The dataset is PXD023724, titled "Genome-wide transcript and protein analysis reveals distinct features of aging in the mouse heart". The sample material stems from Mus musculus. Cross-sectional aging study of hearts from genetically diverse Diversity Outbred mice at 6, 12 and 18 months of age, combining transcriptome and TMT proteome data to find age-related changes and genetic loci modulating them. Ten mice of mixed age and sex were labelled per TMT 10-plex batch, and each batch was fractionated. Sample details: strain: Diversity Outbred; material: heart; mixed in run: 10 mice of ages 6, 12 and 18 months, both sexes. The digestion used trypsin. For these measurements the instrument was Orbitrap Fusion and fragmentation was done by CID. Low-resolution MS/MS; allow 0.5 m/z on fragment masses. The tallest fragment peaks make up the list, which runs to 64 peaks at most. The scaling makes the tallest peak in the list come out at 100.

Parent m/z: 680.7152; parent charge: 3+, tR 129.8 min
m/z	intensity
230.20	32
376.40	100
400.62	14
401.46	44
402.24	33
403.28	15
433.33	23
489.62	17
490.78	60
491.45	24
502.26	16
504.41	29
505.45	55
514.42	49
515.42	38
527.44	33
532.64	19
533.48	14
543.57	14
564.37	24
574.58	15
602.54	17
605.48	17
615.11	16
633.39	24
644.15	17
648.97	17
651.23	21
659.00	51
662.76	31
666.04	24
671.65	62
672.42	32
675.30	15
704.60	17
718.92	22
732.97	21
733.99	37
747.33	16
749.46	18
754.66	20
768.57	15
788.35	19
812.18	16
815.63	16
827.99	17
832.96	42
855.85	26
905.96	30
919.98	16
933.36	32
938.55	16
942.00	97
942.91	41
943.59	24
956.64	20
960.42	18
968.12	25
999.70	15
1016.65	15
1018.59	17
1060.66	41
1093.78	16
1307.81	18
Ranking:
  [TMT6plex]-TSGGQSLAELIVQEK[TMT6plex] with a sodium ion in place of a proton (+21.982 Da) (unlocalised), strong
Species: Mus musculus | Observed mass: 2039.124 Da
Assigned peaks:
m/z 376.40: y1+
m/z 504.41: a4+
m/z 514.42: b4-H2O+
m/z 527.44: y2+
m/z 644.15: b11++
m/z 747.33: b6+
m/z 754.66: y4+
m/z 812.18: y13++
m/z 832.96: b14++
m/z 855.85: y14++
m/z 1060.66: b9+